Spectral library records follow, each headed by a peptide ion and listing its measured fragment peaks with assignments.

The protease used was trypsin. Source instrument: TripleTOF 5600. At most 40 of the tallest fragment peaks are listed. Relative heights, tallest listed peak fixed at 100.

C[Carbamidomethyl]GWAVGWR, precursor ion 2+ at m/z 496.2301
588.321/100.0 <y(5)>, 418.215/47.6 <y(3)>, 159.091/34.3 <immonium W>,
774.389/31.9 <y(6)>, 517.291/31.9 <y(4)>, 404.132/23.5 <b(3)>,
404.147/20.1, 218.057/15.1 <b(2)>, 774.422/15.1,
244.108/14.6 <int GW>, 831.418/13.4 <y(7)>, 376.138/11.4 <a(3)>,
190.063/8.9 <a(2)>, 175.120/8.4 <y(1)>, 401.188/8.4 <y(3)-NH3>,
127.048/7.9, 130.064/7.9, 517.268/7.8,
133.043/7.8 <a(1)>, 475.174/7.8 <b(4)>, 344.166/7.5 <y(2)-NH3>,
216.111/7.2 <int GW-CO>, 387.113/7.2, 315.143/7.2 <int GWA>,
158.094/6.7 <y(1)-NH3>, 973.420/6.1, 132.079/5.6,
831.455/5.5, 258.115/5.2, 574.240/5.1 <b(5)>,
175.109/5.0, 589.333/5.0 <y(5) iso1>, 383.179/4.9,
553.270/4.9, 831.393/4.5, 143.114/4.4,
775.410/4.2, 458.147/3.9, 649.349/3.9,
145.042/3.9
Estimated confidence: 0.99

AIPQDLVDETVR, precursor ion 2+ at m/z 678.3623
1171.593/100.0 <y(10)>, 1355.718/40.0 <p>, 946.486/24.2 <y(8)>,
703.401/13.9, 718.376/11.7 <y(6)>, 536.797/10.5,
1171.579/10.5, 831.449/9.1 <y(7)>, 504.281/8.7 <y(4)>,
1171.622/8.1, 619.318/7.0 <y(5)>, 831.474/6.8,
226.119/6.8 <int PQ>, 1074.533/5.9 <y(9)>, 454.225/5.6 <int IPQD>,
1074.561/5.6, 619.285/5.5, 536.815/5.4,
341.146/5.3 <int PQD>, 454.242/5.2, 242.148/4.7,
946.446/4.6, 1057.508/4.2 <y(9)-NH3>, 1154.550/4.2 <y(10)-NH3>,
1171.600/4.1, 616.362/4.0, 504.256/3.6,
157.135/3.4 <a(2)>, 668.332/3.4 <int PQDLVD>, 503.285/3.2,
1355.609/3.0, 814.429/2.8 <y(7)-NH3>, 813.427/2.6 <y(7)-H2O>,
1056.534/2.5 <y(9)-H2O>, 586.829/2.4, 1074.495/2.4,
317.224/2.4, 472.771/2.4, 2031.631/2.3,
274.186/2.1 <y(2)>
Estimated confidence: 0.99

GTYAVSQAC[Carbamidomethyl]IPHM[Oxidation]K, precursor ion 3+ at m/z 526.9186
136.073/100.0 <immonium Y>, 1186.568/81.8 <y(10)>, 1420.682/70.1 <y(12)>,
464.271/63.5, 235.118/62.0 <int PH>, 464.250/51.8 <a(5)>,
102.089/45.7, 207.112/44.1, 304.128/42.0 <b(3)-H2O>,
501.242/41.8, 808.408/38.2 <y(7)-CH4SO>, 1257.579/37.7 <y(11)>,
294.141/35.0 <y(2)>, 216.096/34.0 <int SQ>, 1087.511/33.5,
386.209/29.8, 872.431/29.7, 431.207/29.5 <y(3)>,
249.100/25.9, 393.176/25.7 <b(4)>, 110.069/25.7 <immonium H>,
202.107/23.9, 221.102/23.7, 474.226/23.7 <b(5)-H2O>,
872.404/23.7 <y(7)>, 322.137/21.8 <b(3)>, 544.241/21.8 <y(9) 2+>,
294.158/20.7, 520.914/20.2 <p-H2O 3+>, 131.079/19.6 <a(2)>,
377.188/19.6, 641.336/19.6 <y(5)>, 1087.499/18.2 <y(9)>,
143.114/17.8, 376.276/17.6, 413.181/17.6,
492.241/17.6 <b(5)>, 869.583/16.7, 159.071/16.4 <b(2)>,
367.200/15.7 <y(3)-CH4SO>
Estimated confidence: 0.99

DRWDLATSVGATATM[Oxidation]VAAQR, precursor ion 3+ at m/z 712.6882
374.216/100.0 <y(3)>, 792.403/79.1 <y(7)>, 728.410/51.0 <y(7)-CH4SO>,
863.436/47.6 <y(8)>, 1326.627/45.5 <b(13)-H2O>, 1423.722/43.9,
707.026/43.5 <p-NH3 3+>, 445.248/43.2 <y(4)>, 927.432/40.7 <b(8)-H2O>,
686.335/37.7 <b(5)>, 1424.688/37.1, 1101.544/35.9 <b(10)>,
903.447/35.4, 691.361/33.6 <y(6)>, 945.435/32.9 <b(8)>,
1028.532/32.7, 1092.563/31.5 <y(11)>, 706.675/30.4 <p-H2O 3+>,
1044.494/27.6 <b(9)>, 881.914/26.3 <b(17) 2+>, 846.426/25.8 <b(16) 2+>,
1224.617/25.8, 544.335/25.4, 1010.525/25.4,
1026.498/25.1 <b(9)-H2O>, 858.398/23.5 <b(7)>, 945.470/23.4,
455.213/23.3, 900.475/22.9, 1744.821/20.8 <b(17)-H2O>,
917.458/20.2 <b(18) 2+>, 1111.549/20.2, 303.173/20.1 <y(2)>,
1344.662/20.1 <b(13)>, 792.438/20.1, 1574.740/20.1 <b(15)-H2O>,
964.487/18.3 <y(9)>, 1255.605/18.3 <b(12)-H2O>, 544.308/17.6 <y(5)>,
729.432/17.6
Estimated confidence: 0.99